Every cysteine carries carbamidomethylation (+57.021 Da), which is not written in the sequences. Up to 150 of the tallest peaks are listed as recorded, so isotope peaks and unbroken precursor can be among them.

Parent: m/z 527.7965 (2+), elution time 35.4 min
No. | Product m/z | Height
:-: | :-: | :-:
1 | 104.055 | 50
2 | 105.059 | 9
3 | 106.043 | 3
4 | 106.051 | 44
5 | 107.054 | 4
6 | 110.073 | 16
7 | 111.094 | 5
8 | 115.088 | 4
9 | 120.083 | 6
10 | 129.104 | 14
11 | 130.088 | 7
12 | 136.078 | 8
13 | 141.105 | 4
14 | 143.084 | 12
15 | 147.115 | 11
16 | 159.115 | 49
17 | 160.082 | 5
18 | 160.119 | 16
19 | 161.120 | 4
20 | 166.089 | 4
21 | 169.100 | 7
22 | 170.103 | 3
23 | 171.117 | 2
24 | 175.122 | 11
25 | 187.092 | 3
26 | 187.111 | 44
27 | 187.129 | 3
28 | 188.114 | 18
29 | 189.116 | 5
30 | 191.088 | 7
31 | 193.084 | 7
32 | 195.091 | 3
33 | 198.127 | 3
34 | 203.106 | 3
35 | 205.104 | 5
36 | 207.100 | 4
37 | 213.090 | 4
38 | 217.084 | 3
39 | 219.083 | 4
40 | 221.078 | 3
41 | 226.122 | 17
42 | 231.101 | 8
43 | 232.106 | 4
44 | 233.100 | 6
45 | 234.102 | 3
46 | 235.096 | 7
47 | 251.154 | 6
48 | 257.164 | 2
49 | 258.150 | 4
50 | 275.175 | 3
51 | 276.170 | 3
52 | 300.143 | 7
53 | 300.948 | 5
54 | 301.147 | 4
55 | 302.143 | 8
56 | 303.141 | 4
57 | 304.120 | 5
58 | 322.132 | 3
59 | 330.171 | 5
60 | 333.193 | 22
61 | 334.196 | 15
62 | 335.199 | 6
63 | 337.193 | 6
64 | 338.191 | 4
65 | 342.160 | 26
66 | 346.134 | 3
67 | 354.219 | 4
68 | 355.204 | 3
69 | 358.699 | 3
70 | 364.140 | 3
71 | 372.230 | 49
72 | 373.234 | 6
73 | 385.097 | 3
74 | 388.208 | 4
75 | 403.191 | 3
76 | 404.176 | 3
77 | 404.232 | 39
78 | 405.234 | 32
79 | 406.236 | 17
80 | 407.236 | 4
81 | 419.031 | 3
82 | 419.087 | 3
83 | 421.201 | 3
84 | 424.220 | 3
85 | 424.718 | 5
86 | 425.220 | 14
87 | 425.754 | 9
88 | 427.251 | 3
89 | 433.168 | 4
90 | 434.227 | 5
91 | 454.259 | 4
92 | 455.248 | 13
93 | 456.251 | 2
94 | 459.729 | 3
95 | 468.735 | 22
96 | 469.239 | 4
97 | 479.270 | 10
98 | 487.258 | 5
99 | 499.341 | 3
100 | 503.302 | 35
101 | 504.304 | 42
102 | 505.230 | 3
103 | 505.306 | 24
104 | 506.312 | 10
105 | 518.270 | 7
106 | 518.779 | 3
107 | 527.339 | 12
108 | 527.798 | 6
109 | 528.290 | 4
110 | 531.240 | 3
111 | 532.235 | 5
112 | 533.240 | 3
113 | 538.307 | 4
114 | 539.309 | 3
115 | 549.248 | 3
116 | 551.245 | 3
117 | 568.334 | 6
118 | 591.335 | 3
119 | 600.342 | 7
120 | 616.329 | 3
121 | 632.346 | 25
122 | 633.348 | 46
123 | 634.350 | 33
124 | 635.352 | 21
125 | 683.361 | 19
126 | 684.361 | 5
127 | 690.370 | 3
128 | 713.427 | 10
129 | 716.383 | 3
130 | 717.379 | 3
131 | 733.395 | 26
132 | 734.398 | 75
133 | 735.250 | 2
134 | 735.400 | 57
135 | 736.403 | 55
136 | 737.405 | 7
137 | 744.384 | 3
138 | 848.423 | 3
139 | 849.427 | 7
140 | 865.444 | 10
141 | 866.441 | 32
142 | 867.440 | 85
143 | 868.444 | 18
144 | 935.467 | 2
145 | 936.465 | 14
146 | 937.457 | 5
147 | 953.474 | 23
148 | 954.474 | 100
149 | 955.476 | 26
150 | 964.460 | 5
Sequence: FGHLIDPQK
Estimated probability: 90%
Modifications: none; Precursor mass error: +16.8 ppm; Intensity explained: 13%; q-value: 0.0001; Source protein: ATP-dependent helicase (BTBSAS_10292, A0A1D2L254); Measured neutral mass: 1053.578 Da
Annotated peaks: 110.073 -> imm(H); 120.083 -> imm(F); 129.104 -> y1-H2O; 130.088 -> y1-NH3; 147.115 -> y1; 187.092 -> b2-H2O; 257.164 -> y2-H2O; 258.150 -> y2-NH3; 275.175 -> y2; 342.160 -> b3; 354.219 -> y3-H2O; 355.204 -> y3-NH3; 372.230 -> y3; 373.234 -> y3+i; 425.754 -> y7^2; 427.251 -> a4; 454.259 -> y8^2; 455.248 -> b4; 456.251 -> b4+i; 487.258 -> y4; 527.798 -> precursor^2; 568.334 -> b5; 600.342 -> y5; 683.361 -> b6; 684.361 -> b6+i; 713.427 -> y6

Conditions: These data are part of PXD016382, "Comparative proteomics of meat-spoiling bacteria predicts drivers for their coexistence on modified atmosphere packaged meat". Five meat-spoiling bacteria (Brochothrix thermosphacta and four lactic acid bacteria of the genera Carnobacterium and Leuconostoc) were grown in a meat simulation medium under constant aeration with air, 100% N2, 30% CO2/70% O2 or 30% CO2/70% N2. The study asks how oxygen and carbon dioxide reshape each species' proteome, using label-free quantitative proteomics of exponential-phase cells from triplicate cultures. Proteolytic enzyme: trypsin. Instrument used: Q Exactive HF-X. Fragmentation used: HCD.